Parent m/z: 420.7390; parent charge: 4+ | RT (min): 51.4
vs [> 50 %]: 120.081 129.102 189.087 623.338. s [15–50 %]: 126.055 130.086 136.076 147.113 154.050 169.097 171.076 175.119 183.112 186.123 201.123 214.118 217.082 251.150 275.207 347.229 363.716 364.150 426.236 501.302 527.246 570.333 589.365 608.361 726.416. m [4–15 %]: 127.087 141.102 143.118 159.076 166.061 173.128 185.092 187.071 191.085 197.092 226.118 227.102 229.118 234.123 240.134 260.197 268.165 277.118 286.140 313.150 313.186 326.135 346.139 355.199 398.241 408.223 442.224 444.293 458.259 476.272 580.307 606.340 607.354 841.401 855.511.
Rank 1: VNVEVDAVKPQPEKK 0.99
Molecular formula: C74H126N20O24
Mass error: +0.9 ppm
Bond coverage: 8 of 14
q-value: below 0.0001
Source protein: Titin isoform X1 (ttn.1, A0AC58GHJ4)
Protein's organism: Danio rerio
Precursor neutral mass: 1678.927 Da
Matched peaks: 147.113: y1 +K, 275.207: y2 +K, 501.302: y4 +PE, 726.416: y6 +PQ, 363.716: y6(2+), 570.333: y10(2+), 214.118: b2 +VN, 313.186: b3 +V, 442.224: b4 +E, 129.102: y1-H2O, 130.086: y1-NH3, 355.199: y6-NH3(2+), 197.092: b2-NH3, 186.123: a2, 286.140: int. VDA, 580.307: int. PQPEK

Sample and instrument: Source species: Danio rerio. Experimental condition: material: whole larvae; time: 6 days post fertilization. Proteins were subjected to digestion with trypsin. Acquisition was done on Q Exactive.